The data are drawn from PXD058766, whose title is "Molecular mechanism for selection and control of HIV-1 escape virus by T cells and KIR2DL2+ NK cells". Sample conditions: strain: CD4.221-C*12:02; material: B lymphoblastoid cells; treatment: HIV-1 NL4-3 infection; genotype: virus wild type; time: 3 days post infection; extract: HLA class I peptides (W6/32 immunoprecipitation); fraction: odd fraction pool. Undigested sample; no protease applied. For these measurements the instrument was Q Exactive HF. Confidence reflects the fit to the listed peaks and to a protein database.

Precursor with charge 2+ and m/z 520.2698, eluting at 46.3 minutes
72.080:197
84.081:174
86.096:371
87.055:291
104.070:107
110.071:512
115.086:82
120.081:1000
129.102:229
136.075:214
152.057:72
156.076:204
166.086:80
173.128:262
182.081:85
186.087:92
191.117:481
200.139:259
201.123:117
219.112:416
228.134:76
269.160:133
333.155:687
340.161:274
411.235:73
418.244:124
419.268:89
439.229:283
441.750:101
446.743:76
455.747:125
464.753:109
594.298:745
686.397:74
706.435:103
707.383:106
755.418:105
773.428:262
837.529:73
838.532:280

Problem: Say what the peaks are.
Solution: immonium V 72.080; immonium L/I 86.096; immonium N 87.055; immonium H 110.071; immonium F 120.081; y1 156.076; int(AN) 186.087; a2 191.117; int(NL-CO) 200.139; b2 219.112; int(NL) 228.134; b3 333.155; int(PNQ) 340.161; int(NLPN) 439.229; y5 594.298; y6 707.383

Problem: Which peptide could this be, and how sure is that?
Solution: {"FANLPNQVH": 0.99}

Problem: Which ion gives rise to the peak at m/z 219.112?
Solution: What appears at m/z 219.112 is b2, namely the first 2 residues (FA), charge 1+.